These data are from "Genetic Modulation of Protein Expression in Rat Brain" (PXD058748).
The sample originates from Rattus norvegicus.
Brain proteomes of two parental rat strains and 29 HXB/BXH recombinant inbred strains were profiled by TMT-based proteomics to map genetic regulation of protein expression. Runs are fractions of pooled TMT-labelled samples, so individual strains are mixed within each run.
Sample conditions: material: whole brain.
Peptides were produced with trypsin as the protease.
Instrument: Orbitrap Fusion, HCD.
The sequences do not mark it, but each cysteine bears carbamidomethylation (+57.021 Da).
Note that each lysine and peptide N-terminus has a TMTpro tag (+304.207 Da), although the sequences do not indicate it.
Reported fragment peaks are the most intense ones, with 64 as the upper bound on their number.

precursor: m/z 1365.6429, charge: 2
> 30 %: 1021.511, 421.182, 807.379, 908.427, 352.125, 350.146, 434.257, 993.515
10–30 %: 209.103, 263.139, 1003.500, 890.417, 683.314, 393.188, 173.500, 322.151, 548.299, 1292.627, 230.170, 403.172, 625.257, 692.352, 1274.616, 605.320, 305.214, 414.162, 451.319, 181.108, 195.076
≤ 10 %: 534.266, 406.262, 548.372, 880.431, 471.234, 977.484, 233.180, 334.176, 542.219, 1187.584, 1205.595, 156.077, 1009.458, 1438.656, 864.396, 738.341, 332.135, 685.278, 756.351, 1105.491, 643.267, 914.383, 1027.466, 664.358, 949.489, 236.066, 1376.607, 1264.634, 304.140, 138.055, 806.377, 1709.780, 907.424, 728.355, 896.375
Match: ENGSDTLPSSPGSGDQTLPDHAPF (almost certain)
Formula: C110[13C]7H177N29[15N]2O44
Calculated monoisotopic mass: 2729.2741 Da
Precursor mass error: -1.1 ppm
Bond coverage: 13 of 23
Organism: Rattus norvegicus
Observed mass: 2729.271 Da
Order not fixed by the main ion series: P8-S9, P11-L18, P19-D20, P23-F24
Peak labels:
mz,ion
263.139,y2
334.176,y3
471.234,y4
683.314,y6
1438.656,y14
1709.780,y17
434.257,b1
548.299,b2
605.320,b3
692.352,b4
807.379,b5
908.427,b6
1021.511,b7
1205.595,b9
1292.627,b10
890.417,b6-H2O
1003.500,b7-H2O
1187.584,b9-H2O
1274.616,b10-H2O
406.262,a1
664.358,a4
880.431,a6
993.515,a7
1264.634,a10
181.108,int(HA-CO)
209.103,int(HA)
350.146,int(PDH)
414.162,int(PGSGD)
421.182,int(PDHA)
542.219,int(PGSGDQ)
305.214,intact tag